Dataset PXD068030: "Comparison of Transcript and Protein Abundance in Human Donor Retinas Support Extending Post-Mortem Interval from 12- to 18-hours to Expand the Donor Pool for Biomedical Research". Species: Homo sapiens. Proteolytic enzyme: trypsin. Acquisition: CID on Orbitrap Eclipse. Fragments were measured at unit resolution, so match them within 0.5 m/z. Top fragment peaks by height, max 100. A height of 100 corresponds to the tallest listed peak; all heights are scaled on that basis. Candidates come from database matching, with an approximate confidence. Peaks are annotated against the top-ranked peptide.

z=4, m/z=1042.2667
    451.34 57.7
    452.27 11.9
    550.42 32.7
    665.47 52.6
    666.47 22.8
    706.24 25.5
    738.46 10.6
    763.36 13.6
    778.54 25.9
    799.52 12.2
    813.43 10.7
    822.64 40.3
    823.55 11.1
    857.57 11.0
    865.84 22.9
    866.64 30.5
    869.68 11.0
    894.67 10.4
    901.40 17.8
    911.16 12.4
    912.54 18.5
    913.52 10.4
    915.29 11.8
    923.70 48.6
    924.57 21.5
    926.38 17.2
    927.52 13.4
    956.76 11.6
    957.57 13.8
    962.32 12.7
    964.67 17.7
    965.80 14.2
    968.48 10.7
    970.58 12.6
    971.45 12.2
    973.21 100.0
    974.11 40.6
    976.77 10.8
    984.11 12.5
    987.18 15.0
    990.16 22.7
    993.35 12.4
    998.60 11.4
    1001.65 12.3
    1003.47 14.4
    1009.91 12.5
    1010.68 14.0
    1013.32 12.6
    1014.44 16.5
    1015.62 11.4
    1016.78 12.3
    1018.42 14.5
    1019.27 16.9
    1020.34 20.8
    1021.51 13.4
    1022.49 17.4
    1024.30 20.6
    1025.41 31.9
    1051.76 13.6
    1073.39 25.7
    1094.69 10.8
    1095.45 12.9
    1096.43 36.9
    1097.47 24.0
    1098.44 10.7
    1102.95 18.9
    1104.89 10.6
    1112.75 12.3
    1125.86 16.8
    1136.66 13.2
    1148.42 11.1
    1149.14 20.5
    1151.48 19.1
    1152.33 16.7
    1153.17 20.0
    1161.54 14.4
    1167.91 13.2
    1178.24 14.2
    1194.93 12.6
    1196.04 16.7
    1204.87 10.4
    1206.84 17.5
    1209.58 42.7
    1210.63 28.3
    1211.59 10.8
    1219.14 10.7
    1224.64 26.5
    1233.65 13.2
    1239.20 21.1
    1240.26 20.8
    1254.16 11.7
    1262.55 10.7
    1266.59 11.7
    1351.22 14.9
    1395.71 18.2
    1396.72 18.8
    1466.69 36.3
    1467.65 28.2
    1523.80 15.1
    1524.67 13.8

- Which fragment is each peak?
  * 451.34 = y1 +K[+304.2071]
* 550.42 = y2 +V
* 665.47 = y3 +D
* 778.54 = y4 +L
* 822.64 = y12²⁺
* 923.70 = y14²⁺ +DS
* 973.21 = y15²⁺ +V
* 706.24 = b6
* 763.36 = b7 +G
* 926.38 = b8 +Y
* 1025.41 = b9 +V
* 1096.43 = b10 +A
* 1209.58 = b11 +L
* 1266.59 = b12 +G
* 1395.71 = b13 +E
* 1466.69 = b14 +A
* 452.27 = y1 iso1
* 666.47 = y3 iso1
* 1097.47 = b10 iso1
* 1210.63 = b11 iso1
* 1396.72 = b13 iso1

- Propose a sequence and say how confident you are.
  [+42.0106]-MDTC[+57.0215]GVGYVALGEAGPVGNMTVVDSPGQEVLNQLDVK[+304.2071] (confident, 99%)

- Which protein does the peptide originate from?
  General transcription factor 3C polypeptide 2 (GTF3C2, Q8WUA4), residues 1 to 37.

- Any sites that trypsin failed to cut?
  Missed sites: 0.